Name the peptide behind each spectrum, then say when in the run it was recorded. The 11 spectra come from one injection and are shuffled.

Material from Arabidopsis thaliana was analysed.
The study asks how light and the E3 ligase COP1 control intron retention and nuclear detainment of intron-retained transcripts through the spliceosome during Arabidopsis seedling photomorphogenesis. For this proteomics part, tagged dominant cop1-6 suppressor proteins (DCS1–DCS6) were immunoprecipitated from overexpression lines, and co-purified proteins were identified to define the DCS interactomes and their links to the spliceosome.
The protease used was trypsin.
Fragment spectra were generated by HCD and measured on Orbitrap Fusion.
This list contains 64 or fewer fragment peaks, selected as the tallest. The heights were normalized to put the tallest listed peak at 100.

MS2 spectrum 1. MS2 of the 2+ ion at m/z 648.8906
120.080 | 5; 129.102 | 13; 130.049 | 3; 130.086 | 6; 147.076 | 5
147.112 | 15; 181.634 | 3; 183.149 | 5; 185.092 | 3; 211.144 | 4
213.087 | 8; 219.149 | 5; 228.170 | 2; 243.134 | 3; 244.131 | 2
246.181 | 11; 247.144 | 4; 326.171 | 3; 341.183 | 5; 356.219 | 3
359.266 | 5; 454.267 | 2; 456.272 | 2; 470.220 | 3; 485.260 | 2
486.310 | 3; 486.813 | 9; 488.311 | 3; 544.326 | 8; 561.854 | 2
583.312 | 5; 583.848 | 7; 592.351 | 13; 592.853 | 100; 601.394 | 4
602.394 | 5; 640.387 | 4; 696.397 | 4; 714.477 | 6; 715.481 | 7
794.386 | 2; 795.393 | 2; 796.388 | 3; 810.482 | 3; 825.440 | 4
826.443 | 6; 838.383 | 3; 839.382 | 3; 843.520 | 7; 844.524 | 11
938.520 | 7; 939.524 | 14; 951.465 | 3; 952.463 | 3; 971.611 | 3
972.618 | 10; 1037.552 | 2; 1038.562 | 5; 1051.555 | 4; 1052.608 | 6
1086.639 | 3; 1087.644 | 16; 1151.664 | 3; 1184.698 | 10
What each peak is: 147.11 y1, 246.18 y2, 359.27 y3, 488.31 y4, 601.39 y5, 714.48 y6, 843.52 y7, 971.61 y8, 486.31 y8^2, 1086.64 y9, 592.35 y10^2, 211.14 b2, 326.17 b3, 454.27 b4, 583.31 b5, 696.40 b6, 938.52 b8, 129.10 y1-18, 130.09 y1-17, 228.17 y2-18, 183.15 a2, 640.39 p-17^2, 341.18 internal PDK, 356.22 internal EIL, 485.26 internal EILE
Candidate: IPDKEILEIVK
Confidence in the match: near certain
RT: 76.0 min

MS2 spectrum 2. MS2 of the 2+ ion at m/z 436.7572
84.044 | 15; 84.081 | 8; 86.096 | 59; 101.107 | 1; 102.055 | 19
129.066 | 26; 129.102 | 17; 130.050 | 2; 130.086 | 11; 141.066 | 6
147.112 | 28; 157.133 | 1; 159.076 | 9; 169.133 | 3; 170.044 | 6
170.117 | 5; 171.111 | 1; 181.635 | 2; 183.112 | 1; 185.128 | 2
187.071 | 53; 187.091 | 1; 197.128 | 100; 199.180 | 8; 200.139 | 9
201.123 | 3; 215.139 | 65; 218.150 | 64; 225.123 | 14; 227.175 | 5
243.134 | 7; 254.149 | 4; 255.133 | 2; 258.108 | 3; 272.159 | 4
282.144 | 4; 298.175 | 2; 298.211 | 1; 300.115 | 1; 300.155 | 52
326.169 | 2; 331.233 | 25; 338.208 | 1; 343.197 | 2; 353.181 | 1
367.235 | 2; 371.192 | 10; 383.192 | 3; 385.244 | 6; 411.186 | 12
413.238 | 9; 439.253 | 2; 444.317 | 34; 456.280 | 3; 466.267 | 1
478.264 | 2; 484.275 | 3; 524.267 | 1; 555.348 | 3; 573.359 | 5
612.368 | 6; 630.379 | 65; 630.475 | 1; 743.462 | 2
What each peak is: 147.11 y1, 218.15 y2, 331.23 y3, 444.32 y4, 573.36 y5, 630.38 y6, 743.46 y7, 243.13 b2, 300.16 b3, 129.10 y1-18, 130.09 y1-17, 200.14 y2-18, 201.12 y2-17, 555.35 y5-18, 612.37 y6-18, 225.12 b2-18, 282.14 b3-18, 411.19 b4-18, 524.27 b5-18, 102.06 a1, 215.14 a2, 272.16 a3, 157.13 internal IA-28, 159.08 internal GE-28, 171.11 internal IG, 185.13 internal IA, 187.07 internal GE, 199.18 internal LI-28, 227.18 internal LI, 298.21 internal LIA, 413.24 internal IGEL, 84.04 imm. E-18, 84.08 imm. K-17, 86.10 imm. L/I, 101.11 imm. K
Candidate: EIGELIAK
Confidence in the match: near certain
RT: 46.1 min

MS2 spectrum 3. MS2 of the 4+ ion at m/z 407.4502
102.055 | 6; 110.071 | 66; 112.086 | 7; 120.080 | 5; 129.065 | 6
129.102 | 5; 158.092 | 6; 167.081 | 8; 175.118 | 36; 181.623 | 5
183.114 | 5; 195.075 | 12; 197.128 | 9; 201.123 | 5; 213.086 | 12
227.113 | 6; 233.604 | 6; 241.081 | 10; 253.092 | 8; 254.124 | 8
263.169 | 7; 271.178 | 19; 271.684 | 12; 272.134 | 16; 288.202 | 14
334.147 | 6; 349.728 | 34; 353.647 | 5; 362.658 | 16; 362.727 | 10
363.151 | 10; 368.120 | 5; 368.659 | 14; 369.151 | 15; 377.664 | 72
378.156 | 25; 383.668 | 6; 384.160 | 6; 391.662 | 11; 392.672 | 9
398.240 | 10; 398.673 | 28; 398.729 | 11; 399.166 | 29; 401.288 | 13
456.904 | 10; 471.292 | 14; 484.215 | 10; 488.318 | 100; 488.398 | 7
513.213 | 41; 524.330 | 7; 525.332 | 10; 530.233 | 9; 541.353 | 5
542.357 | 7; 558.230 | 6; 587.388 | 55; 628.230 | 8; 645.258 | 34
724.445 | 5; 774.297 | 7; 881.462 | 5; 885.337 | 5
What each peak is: 175.12 y1, 288.20 y2, 401.29 y3, 488.32 y4, 587.39 y5, 724.45 y6, 362.73 y6^2, 456.90 y12^3, 158.09 y1-17, 271.18 y2-17, 471.29 y4-17, 241.08 b2-18, 484.22 b4-18, 885.34 b8-18, 102.06 a1, 368.12 internal DDH, 110.07 imm. H, 112.09 imm. R-17
Candidate: EESRGNDDHVSLIR
Confidence in the match: near certain
RT: 26.8 min

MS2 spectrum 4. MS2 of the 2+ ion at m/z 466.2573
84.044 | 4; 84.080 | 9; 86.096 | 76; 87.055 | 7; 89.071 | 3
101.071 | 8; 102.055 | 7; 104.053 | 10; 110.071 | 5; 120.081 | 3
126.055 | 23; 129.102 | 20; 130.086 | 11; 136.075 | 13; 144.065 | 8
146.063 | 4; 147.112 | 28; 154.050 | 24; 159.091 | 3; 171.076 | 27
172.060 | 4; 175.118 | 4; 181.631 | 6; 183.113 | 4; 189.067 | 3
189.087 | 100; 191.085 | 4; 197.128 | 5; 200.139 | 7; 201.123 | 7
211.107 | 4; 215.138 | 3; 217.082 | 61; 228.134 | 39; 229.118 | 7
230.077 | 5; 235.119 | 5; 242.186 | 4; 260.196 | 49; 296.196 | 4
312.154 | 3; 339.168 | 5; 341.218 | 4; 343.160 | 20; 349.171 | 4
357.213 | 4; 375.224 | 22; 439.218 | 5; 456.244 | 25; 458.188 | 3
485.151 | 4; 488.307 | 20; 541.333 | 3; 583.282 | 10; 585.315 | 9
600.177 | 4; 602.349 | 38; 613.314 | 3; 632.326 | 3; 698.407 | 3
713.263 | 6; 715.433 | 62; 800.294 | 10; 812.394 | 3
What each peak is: 147.11 y1, 260.20 y2, 375.22 y3, 488.31 y4, 602.35 y5, 715.43 y6, 217.08 b2, 129.10 y1-18, 130.09 y1-17, 242.19 y2-18, 357.21 y3-18, 698.41 y6-17, 312.15 b3-18, 189.09 a2, 200.14 internal LN-28, 201.12 internal LD-28, 228.13 internal LN, 229.12 internal LD, 341.22 internal LNL, 343.16 internal NLD, 456.24 internal LNLD, 84.04 imm. E-18, 84.08 imm. K-17, 86.10 imm. L/I, 87.06 imm. N, 102.06 imm. E
Candidate: SELNLDLK
Confidence in the match: near certain
RT: 55.1 min

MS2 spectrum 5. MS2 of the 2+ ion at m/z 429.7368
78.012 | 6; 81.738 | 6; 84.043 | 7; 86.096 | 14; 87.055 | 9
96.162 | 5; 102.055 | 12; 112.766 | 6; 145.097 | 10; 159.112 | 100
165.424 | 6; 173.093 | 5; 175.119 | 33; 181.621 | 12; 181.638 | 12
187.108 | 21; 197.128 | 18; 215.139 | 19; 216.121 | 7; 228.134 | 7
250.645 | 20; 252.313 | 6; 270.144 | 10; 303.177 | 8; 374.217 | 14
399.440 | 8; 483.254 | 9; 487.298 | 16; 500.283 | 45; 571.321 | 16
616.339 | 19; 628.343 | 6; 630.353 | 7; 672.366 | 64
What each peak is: 175.12 y1, 500.28 y4, 250.65 y4^2, 571.32 y5, 672.37 y6, 187.11 b2, 483.25 y4-17, 270.14 b3-18, 159.11 a2, 145.10 internal TA-28, 173.09 internal TA, 86.10 imm. L/I
Candidate: SVTAPLDR
Confidence in the match: very likely
RT: 28.9 min

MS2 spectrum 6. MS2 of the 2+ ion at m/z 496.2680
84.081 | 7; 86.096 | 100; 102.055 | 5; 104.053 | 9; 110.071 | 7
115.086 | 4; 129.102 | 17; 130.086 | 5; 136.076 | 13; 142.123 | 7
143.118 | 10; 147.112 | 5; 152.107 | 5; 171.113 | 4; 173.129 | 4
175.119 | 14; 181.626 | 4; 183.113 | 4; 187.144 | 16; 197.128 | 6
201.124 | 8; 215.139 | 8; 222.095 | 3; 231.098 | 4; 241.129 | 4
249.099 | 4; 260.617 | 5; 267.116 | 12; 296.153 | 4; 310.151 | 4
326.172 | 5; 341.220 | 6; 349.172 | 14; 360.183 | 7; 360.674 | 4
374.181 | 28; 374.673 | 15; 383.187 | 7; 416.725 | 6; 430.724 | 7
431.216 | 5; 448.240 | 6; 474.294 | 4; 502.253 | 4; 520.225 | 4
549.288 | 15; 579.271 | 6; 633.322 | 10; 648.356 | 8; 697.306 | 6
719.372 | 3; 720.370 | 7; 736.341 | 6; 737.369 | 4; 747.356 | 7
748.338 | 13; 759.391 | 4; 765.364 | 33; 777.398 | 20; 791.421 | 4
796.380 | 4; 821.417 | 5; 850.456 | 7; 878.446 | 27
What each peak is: 147.11 y1, 349.17 y3, 448.24 y4, 549.29 y5, 648.36 y6, 777.40 y7, 878.45 y8, 215.14 b2, 129.10 y1-18, 130.09 y1-17, 431.22 y4-17, 759.39 y7-18, 430.72 y8-18^2, 197.13 b2-18, 326.17 b3-18, 187.14 a2, 173.13 internal VT-28, 183.11 internal VT-18, 201.12 internal VT, 231.10 internal TE, 84.08 imm. K-17, 86.10 imm. L/I, 102.06 imm. E
Candidate: LTEVTVSDK
Confidence in the match: near certain
RT: 28.7 min

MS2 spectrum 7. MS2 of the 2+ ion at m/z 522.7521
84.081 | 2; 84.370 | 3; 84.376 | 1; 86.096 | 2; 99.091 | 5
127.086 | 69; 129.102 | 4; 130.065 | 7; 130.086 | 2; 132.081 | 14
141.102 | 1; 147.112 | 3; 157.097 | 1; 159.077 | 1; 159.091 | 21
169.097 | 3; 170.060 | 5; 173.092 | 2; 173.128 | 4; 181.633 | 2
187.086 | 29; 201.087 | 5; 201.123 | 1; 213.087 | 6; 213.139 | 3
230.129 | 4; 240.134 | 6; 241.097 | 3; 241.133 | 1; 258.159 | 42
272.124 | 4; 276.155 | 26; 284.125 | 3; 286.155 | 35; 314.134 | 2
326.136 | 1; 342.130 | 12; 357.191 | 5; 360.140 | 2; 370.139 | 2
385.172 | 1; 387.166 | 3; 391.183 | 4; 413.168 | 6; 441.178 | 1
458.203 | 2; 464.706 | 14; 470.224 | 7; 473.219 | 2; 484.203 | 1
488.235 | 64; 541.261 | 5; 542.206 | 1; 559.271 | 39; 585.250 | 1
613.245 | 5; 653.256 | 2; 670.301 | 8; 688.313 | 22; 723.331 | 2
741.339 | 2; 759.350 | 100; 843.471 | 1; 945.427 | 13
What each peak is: 147.11 y1, 276.16 y2, 391.18 y3, 488.24 y4, 559.27 y5, 688.31 y6, 759.35 y7, 945.43 y8, 473.22 y8^2, 286.16 b2, 357.19 b3, 129.10 y1-18, 130.09 y1-17, 470.22 y4-18, 541.26 y5-18, 670.30 y6-18, 741.34 y7-18, 464.71 y8-17^2, 258.16 a2, 141.10 internal AP-28, 169.10 internal AP, 173.09 internal AE-28, 201.09 internal AE, 213.09 internal PD, 272.12 internal AEA, 284.13 internal APD, 342.13 internal PDE, 387.17 internal WAE, 413.17 internal EAPD, 458.20 internal WAEA, 84.08 imm. K-17, 159.09 imm. W
Candidate: VWAEAPDEK
Confidence in the match: near certain
RT: 32.6 min

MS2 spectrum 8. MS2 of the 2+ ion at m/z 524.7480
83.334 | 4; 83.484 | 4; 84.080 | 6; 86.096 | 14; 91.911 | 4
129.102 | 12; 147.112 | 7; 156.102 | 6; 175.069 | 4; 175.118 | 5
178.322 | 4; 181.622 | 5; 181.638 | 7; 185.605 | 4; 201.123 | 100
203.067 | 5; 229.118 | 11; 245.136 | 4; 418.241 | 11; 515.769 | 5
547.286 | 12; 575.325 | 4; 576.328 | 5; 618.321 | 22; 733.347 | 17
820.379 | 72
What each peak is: 175.12 y1, 418.24 y4, 547.29 y5, 618.32 y6, 733.35 y7, 820.38 y8, 229.12 b2, 201.12 a2, 175.07 internal SD-28, 203.07 internal SD, 86.10 imm. L/I
Candidate: DISDAETAAR
Confidence in the match: near certain
RT: 25.8 min

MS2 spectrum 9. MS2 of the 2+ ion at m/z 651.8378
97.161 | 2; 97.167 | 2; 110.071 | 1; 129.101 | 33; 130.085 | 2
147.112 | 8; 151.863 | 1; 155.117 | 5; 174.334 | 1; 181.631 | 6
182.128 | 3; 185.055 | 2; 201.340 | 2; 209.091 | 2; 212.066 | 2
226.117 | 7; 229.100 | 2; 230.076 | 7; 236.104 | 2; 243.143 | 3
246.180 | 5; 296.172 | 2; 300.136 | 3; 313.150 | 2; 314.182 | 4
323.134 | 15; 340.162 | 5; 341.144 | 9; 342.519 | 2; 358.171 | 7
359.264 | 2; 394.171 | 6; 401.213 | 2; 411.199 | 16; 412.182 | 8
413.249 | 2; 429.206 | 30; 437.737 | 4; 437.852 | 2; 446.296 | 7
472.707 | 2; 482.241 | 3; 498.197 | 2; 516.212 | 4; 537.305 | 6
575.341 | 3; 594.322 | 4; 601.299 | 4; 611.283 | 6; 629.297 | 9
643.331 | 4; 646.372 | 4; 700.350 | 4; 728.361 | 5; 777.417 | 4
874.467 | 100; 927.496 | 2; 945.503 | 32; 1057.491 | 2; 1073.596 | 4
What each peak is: 147.11 y1, 246.18 y2, 359.26 y3, 446.30 y4, 575.34 y5, 646.37 y6, 777.42 y7, 874.47 y8, 437.74 y8^2, 945.50 y9, 1073.60 y10, 537.31 y10^2, 594.32 y11^2, 230.08 b2, 358.17 b3, 429.21 b4, 472.71 b9^2, 1057.49 b10, 129.10 y1-18, 130.09 y1-17, 927.50 y9-18, 212.07 b2-18, 340.16 b3-18, 341.14 b3-17, 411.20 b4-18, 412.18 b4-17, 401.21 a4, 643.33 p-17^2, 229.10 internal PM, 243.14 internal NK, 300.14 internal APM, 314.18 internal NKA, 516.21 internal PMAES, 629.30 internal PMAESL
Candidate: DNKAPMAESLVK
Confidence in the match: near certain
RT: 41.7 min

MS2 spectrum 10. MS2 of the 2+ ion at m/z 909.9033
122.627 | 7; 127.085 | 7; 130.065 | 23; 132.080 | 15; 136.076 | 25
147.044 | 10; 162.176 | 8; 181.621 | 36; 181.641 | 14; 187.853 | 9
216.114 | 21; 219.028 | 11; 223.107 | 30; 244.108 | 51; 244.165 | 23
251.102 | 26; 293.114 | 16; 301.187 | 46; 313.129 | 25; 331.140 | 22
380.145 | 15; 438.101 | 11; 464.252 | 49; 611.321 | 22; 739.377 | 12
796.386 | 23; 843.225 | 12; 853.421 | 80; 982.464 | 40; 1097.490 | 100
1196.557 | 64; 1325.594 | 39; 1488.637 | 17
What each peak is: 244.17 y2, 301.19 y3, 464.25 y4, 611.32 y5, 739.38 y7, 853.42 y9, 982.46 y10, 1097.49 y11, 1196.56 y12, 1325.59 y13, 244.11 b2, 331.14 b3, 313.13 b3-18, 216.11 a2, 223.11 internal SY-28, 251.10 internal SY, 293.11 internal YE, 380.15 internal SYE, 136.08 imm. Y
Candidate: GWSYEVDEGGGAFYGPK
Confidence in the match: near certain
RT: 84.3 min

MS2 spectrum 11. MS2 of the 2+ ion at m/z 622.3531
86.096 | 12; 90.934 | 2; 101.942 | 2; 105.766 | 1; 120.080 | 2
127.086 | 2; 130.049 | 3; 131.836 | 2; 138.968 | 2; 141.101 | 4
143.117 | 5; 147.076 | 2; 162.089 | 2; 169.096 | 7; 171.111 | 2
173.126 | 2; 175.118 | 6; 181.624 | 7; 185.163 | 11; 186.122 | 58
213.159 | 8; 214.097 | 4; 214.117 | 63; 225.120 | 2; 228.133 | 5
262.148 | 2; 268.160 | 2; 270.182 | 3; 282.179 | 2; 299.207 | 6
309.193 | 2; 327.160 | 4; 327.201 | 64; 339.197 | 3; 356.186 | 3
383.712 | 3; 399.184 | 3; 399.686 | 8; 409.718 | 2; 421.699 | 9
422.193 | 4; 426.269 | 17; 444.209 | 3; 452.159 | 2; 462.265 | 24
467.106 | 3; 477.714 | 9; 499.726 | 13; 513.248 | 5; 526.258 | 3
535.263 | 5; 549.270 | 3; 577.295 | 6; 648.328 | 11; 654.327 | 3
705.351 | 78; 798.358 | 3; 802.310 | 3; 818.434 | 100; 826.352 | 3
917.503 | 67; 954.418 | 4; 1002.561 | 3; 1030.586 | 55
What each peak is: 175.12 y1, 262.15 y2, 462.27 y4, 577.30 y5, 648.33 y6, 705.35 y7, 818.43 y8, 409.72 y8^2, 917.50 y9, 1030.59 y10, 214.12 b2, 327.20 b3, 426.27 b4, 309.19 b3-18, 186.12 a2, 299.21 a3, 143.12 internal IG-28, 171.11 internal IG, 185.16 internal VL-28, 213.16 internal VL, 270.18 internal VIG, 86.10 imm. L/I
Candidate: NVLVIGADSLSR
Confidence in the match: near certain
RT: 73.6 min